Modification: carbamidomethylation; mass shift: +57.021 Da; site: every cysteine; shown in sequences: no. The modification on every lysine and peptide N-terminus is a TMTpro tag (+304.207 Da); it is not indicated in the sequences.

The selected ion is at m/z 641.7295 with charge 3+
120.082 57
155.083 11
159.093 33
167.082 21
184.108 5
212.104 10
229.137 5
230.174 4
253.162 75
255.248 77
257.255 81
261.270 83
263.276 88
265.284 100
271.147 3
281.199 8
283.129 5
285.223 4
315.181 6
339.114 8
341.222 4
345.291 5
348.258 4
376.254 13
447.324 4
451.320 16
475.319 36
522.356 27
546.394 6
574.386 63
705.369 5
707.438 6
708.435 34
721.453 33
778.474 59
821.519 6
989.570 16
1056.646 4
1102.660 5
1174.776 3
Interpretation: AVVFGPNLLWAK
Est. probability: 0.99
Formula: C81[13C]14H149N17[15N]4O20
Theoretical neutral mass: 1922.1639 Da
Explained intensity: 40%
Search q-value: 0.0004
Organism: Cricetulus griseus
Precursor neutral mass: 1922.167 Da
Order taken from the database: P6-N7
Matched peaks: imm F 120.082, imm W 159.093, a1 348.258, b1 376.254, a2 447.324, y1 451.320, b2 475.319, y2 522.356, a3 546.394, b3 574.386, y3 708.435, b4 721.453, b5 778.474, y4 821.519, b7 989.570, b8 1102.660

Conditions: Sample organism: Cricetulus griseus. Experimental condition: run type: fraction series; strain: CHO-K1 GS; material: cells; extract: tryptic peptides, high pH reversed-phase fraction; fraction: fraction 4. Proteins were subjected to digestion with trypsin. The spectra were recorded on timsTOF Pro.